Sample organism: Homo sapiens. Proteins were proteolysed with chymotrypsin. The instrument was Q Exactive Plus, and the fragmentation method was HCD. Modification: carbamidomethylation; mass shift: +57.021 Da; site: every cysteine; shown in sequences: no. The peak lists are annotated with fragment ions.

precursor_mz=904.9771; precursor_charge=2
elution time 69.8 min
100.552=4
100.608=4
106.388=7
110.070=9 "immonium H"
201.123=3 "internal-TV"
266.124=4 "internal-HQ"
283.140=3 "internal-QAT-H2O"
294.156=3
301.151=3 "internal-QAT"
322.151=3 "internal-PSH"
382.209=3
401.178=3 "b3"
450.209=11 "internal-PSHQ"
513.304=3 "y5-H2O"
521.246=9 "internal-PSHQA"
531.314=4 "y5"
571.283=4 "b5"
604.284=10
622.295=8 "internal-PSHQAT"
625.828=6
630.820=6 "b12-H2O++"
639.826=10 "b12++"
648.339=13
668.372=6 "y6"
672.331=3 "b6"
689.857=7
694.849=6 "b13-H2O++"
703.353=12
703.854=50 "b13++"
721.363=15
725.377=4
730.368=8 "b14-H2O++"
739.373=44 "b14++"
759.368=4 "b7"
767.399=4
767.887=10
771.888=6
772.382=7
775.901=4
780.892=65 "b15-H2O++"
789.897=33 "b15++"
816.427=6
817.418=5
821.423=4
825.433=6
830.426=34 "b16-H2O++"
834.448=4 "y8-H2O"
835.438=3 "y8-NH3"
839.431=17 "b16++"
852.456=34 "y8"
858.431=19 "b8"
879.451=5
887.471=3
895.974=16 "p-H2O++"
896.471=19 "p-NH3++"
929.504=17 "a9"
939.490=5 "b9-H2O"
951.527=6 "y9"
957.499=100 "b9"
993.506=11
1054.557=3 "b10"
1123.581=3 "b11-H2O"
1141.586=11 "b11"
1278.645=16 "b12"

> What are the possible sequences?
EDRGITSVVPSHQATVL
Posterior probability: 0.99

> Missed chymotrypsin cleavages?
It has none.

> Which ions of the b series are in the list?
b3, b5, b6, b7, b8, b9, b10, b11, b12, b13, b14, b15 and b16.

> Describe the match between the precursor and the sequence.
Error in ppm: -1.8 (calculated m/z 904.9787).

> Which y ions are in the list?
y5, y6, y8 and y9.